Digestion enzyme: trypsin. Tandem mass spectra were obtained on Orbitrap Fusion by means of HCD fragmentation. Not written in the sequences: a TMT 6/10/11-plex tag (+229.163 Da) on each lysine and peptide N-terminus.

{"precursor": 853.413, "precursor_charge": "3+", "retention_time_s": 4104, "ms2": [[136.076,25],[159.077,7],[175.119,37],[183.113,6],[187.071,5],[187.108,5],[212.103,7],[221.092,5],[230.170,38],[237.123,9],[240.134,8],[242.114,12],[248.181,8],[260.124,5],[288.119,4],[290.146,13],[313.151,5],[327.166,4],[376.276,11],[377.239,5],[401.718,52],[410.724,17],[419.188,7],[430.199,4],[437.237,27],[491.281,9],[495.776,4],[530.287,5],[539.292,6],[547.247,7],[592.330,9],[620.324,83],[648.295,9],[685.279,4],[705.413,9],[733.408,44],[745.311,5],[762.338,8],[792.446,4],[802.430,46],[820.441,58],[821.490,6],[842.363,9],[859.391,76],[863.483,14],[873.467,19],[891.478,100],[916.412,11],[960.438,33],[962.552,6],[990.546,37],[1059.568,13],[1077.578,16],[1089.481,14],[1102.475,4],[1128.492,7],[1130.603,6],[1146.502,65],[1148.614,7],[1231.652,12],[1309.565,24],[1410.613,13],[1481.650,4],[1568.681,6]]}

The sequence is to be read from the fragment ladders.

The precursor, m/z 853.413 with charge state 3+, has neutral mass 2557.217 Da.

The y-ion series, read from the C-terminus, with a start of 19.018 (water plus a proton):
y1 175.119: +156.101 = R
y2 290.146: +115.027 = D
y3 419.188: +129.042 = E
y4 547.247: +128.059 = Q
y5 648.295: +101.048 = T
y6 762.338: +114.043 = N
y7 859.391: +97.053 = P
y8 960.438: +101.047 = T
y9 1089.481: +129.043 = E
y10 1146.502: +57.021 = G
y11 1309.565: +163.063 = Y
y12 1410.613: +101.048 = T
y13 1481.650: +71.037 = A
y14 1568.681: +87.031 = S
From the final y ion to the full peptide (MH+): 989.54 = a gap that this step does not resolve

b series (read from the N-terminus; start 1.007, a proton):
b1 377.239: +376.232 = F with the terminal +229.16
b 491.281: +114.042 = perhaps N, or G + G
b 620.324: +129.043 = E
b 733.408: +113.084 = L/I
b 820.441: +87.033 = S
b 891.478: +71.037 = A
b 990.546: +99.068 = V
b 1077.578: +87.032 = S
b 1148.614: +71.036 = A

From these steps alone: F<114.042>ELSAVSATYGETPNTQEDR. Read L as L or I.

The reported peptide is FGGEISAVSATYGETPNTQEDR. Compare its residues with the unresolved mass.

114.042: GG, 114.043 by calculation
Calculated mass 2557.214 Da; observed 2557.217 Da.

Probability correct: 99%
Peaks accounted for: 136.076 is immonium Y, 159.077 is internal SA, 175.119 is y(1), 187.071 is internal GE, 187.108 is internal VS, 212.103 is internal PN, 221.092 is internal YG, 230.170 is tag ion, 242.114 is internal SAT-18, 260.124 is internal SAT, 288.119 is internal GET, 290.146 is y(2), 313.151 is internal TPN, 377.239 is b(1), 419.188 is y(3), 430.199 is y(7)^2, 491.281 is b(3), 547.247 is y(4), 592.330 is a(4), 620.324 is b(4), 648.295 is y(5), 685.279 is internal PNTQED, 705.413 is a(5), 733.408 is b(5), 745.311 is y(6)-17, 762.338 is y(6), 792.446 is a(6), 802.430 is b(6)-18, 820.441 is b(6), 842.363 is y(7)-17, 859.391 is y(7), 863.483 is a(7), 873.467 is b(7)-18, 891.478 is b(7), 960.438 is y(8), 962.552 is a(8), 990.546 is b(8), 1059.568 is b(9)-18, 1077.578 is b(9), 1089.481 is y(9), 1128.492 is y(10)-18, 1130.603 is b(10)-18, 1146.502 is y(10), 1148.614 is b(10), 1231.652 is b(11)-18, 1309.565 is y(11), 1410.613 is y(12), 1481.650 is y(13), 1568.681 is y(14)